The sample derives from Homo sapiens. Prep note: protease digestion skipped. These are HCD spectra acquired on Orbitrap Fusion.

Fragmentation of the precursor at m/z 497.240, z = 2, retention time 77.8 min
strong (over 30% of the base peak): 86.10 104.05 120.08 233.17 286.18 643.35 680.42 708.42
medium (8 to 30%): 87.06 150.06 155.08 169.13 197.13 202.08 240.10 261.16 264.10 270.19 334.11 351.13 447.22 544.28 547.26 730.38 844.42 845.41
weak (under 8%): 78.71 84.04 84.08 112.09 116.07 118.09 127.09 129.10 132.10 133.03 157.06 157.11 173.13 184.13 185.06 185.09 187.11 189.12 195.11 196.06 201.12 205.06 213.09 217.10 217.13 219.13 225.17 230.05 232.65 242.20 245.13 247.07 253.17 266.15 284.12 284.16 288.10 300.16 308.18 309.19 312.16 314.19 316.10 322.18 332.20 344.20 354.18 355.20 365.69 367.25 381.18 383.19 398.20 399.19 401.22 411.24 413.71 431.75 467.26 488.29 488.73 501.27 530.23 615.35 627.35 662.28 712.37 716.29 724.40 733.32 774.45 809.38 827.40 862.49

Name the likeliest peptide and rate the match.
FLADPVSNM (confident)

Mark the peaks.
imm. L/I: 86.10
imm. N: 87.06
imm. M: 104.05
imm. F: 120.08
y1: 150.06
internal PV-28: 169.13
internal DP-28: 185.09
internal VS: 187.11
internal PV: 197.13
internal SN: 202.08
internal DP: 213.09
a2: 233.17
y2-17: 247.07
b2: 261.16
y2: 264.10
internal PVS-18: 266.15
internal ADP: 284.12
internal PVS: 284.16
internal LAD: 300.16
internal DPV: 312.16
b3-18: 314.19
b3: 332.20
y3-17: 334.11
y3: 351.13
internal ADPV: 383.19
internal PVSN: 398.20
internal DPVS: 399.19
b4: 447.22
precursor-17^2+: 488.73
y5-17: 530.23
b5: 544.28
y5: 547.26
a6: 615.35
b6: 643.35
y6: 662.28
b7-18: 712.37
y7-17: 716.29
b7: 730.38
y7: 733.32
b8-17: 827.40
b8: 844.42
Probable second peptide in the scan: RLPPPFPGL [z=2] - y1 132.10, y2 189.12, b2 270.19, y3 286.18, b3 367.25, y6 627.35, b6 708.42, y7 724.40, b8 862.49